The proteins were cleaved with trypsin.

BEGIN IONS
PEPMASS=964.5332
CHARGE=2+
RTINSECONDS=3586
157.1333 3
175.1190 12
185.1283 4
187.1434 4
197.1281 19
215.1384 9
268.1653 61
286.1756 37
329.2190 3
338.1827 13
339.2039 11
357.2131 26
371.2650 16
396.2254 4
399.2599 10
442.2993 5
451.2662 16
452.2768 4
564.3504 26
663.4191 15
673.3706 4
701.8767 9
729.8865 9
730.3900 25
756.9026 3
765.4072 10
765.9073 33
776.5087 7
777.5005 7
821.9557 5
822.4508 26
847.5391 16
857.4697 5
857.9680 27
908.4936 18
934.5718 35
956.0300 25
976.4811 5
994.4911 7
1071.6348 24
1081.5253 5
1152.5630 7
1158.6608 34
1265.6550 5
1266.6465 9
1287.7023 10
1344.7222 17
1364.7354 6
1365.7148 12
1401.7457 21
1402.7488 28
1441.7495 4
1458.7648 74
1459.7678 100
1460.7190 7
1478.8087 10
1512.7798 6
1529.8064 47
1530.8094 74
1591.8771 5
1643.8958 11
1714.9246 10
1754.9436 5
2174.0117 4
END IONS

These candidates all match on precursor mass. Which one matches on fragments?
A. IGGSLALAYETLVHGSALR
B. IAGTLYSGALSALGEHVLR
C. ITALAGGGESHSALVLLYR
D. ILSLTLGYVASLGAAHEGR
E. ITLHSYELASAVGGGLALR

Candidate C. Compare the matched b and y ions: 1 for A, 2 for B, 26 for C, 1 for D and 3 for E.

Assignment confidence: 99%
Fragment annotation: AL-CO internal 157.13, y1 175.12, AL internal 185.13, a2 187.14, b2-H2O 197.13, b2 215.14, b3-H2O 268.17, b3 286.18, y2 338.18, TALA internal 357.21, a4 371.27, b4 399.26, y3 451.27, y4 564.35, y5 663.42, y14^2 729.89, y15^2 765.41, y6 776.51, y16^2 821.96, y7 847.54, y17^2 857.47, y8 934.57, parent-NH3^2 956.03, b11-H2O 976.48, b11 994.49, y9 1071.63, b12 1081.53, b13 1152.56, y10 1158.66, b14 1265.66, y11 1287.70, y12 1344.72, y13 1401.75, y13 13C 1402.75, y14-NH3 1441.75, y14 1458.76, y14 13C 1459.77, y15-NH3 1512.78, y15 1529.81, y15 13C 1530.81